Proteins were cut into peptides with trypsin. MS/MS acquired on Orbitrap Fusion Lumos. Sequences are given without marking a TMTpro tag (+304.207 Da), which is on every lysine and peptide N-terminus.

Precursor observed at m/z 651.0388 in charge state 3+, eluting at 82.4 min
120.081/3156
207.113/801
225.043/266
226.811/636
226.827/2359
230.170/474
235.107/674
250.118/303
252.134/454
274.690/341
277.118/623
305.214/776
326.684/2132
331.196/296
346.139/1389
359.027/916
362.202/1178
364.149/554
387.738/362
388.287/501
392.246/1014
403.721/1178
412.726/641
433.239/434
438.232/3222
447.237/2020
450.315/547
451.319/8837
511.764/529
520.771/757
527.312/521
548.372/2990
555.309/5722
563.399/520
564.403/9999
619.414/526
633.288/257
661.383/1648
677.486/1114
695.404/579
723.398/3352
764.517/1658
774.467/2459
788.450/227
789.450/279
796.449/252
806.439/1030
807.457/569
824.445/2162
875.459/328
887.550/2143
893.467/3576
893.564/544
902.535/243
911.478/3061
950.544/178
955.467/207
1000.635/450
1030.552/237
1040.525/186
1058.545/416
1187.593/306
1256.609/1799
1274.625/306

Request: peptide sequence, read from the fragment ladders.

The precursor ion (m/z 651.0388, charge 3+) has a neutral mass of 1950.095 Da.

y series, C-terminal residue first, counted from water plus a proton (19.018):
y1 451.319: +432.301 = K(+304.21)
y2 564.403: +113.084 = L/I
y3 677.486: +113.083 = L/I
y4 764.517: +87.031 = S
y5 893.564: +129.047 = E
Step from the last y ion to MH+: 1057.54 = a gap, left open

b series | from N-terminus | start H+ (1.007):
b1 392.246: +391.239 = S with the terminal +304.21
b2 555.309: +163.063 = Y
b4 723.398: +168.089 = a gap that may be A + P (this step gives no order)
b5 824.445: +101.047 = T
b6 911.478: +87.033 = S
b7 1058.545: +147.067 = F
b8 1187.593: +129.048 = E
b9 1274.625: +87.032 = S
MH+ - H2O - last b ion: 658.47 = a gap, left open

Together the steps give SY<168.089>TSFESLLK, with each open stretch written as its mass. L = Leu or Ile.

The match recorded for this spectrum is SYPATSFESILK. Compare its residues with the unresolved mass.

PA weighs 168.090, for the gap of 168.089.
Its calculated mass is 1950.096 Da, and the precursor gives 1950.095.

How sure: near certain, 99%
Assigned peaks:
mz,ion
451.319,y1
564.403,y2
677.486,y3
764.517,y4
893.564,y5
392.246,b1
555.309,b2
723.398,b4
824.445,b5
911.478,b6
1058.545,b7
1187.593,b8
1274.625,b9
806.439,b5-18
893.467,b6-18
1256.609,b9-18
527.312,a2
695.404,a4
796.449,a5
1030.552,a7
207.113,int SF-28
235.107,int SF
277.118,int FE
346.139,int SFE-18
364.149,int SFE
633.288,int PATSFE
120.081,imm. F
305.214,whole tag
Further peaks fit a co-eluting peptide: QLDLLITTEAPK, charge 3, m/z 650.73; its peaks: y2 548.372, b3 661.383, b4 774.467, b5 887.550, y6 950.544, b6 1000.635